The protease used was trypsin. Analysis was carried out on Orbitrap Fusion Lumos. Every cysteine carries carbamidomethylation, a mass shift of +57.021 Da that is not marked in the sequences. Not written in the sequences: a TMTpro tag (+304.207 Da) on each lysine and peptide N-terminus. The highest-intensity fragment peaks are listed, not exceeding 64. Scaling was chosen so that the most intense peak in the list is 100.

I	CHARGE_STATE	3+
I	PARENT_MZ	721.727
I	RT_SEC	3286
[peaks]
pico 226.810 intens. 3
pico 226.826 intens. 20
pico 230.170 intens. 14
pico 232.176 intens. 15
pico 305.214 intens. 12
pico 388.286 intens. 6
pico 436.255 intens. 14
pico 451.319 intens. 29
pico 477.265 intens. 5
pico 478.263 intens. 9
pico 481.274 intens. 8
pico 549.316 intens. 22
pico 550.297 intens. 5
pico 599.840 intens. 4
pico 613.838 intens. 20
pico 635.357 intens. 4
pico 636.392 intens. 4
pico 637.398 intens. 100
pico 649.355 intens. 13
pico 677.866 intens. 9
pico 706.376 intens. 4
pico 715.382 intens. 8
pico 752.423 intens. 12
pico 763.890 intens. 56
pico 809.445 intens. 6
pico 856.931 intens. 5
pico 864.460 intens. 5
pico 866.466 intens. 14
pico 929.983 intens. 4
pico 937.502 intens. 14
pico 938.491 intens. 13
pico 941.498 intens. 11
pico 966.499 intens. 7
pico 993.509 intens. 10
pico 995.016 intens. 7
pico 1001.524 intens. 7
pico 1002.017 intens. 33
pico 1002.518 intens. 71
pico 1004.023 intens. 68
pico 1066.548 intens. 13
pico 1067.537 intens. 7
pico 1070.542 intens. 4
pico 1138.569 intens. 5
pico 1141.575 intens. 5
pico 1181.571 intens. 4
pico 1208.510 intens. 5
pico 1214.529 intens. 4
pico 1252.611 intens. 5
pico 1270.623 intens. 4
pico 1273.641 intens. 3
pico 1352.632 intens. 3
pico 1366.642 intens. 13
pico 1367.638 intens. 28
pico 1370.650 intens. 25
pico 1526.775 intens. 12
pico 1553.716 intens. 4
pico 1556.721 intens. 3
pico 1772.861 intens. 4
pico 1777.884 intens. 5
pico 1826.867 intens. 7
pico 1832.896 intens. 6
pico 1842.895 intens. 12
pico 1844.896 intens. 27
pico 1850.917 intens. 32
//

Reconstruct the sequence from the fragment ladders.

From precursor m/z 721.727 and charge 3+, the neutral mass comes to 2162.159 Da.

y-ion ladder, read starting at the C-terminus, from H2O plus a proton (19.018):
y1 451.319: +432.301 = K(+304.21)
y2 637.398: +186.079 = W
y3 752.423: +115.025 = possibly D
y4 809.445: +57.022 = G
y5 866.466: +57.021 = G
y6 937.502: +71.036 = A
y7 1066.548: +129.046 = E
y8 1181.571: +115.023 = D
From the last y ion up to MH+: 981.60 = a stretch of undetermined residues

b ladder (N-terminus first), start = proton (1.007):
b1 436.255: +435.248 = M with the terminal +304.21
b2 550.297: +114.042 = N
b(n) 1526.775: +976.478 = a stretch of undetermined residues
How far from the last b ion to MH+ minus water? 618.38 = possibly K(+304.21) + W (order not shown)

The complement of y 1181.571 lies 432.31 from b 550.297: K(+304.21)

Reading, N- to C-terminus: MNKDEAGG(115.025 Da)WK (unresolved stretches are given as masses).

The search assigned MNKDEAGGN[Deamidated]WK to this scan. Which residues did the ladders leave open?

115.025: N[Deamidated], 115.027 by calculation
Total: 2162.161 Da calculated, 2162.159 Da from the precursor.

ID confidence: 99%
Annotated peaks: 451.32 y1, 637.40 y2, 752.42 y3, 809.45 y4, 866.47 y5, 937.50 y6, 1066.55 y7, 1181.57 y8, 864.46 y10^2, 436.26 b1, 550.30 b2, 549.32 b4^2, 613.84 b5^2, 649.36 b6^2, 677.87 b7^2, 706.38 b8^2, 1526.78 b9, 763.89 b9^2, 856.93 b10^2, 305.21 cleaved tag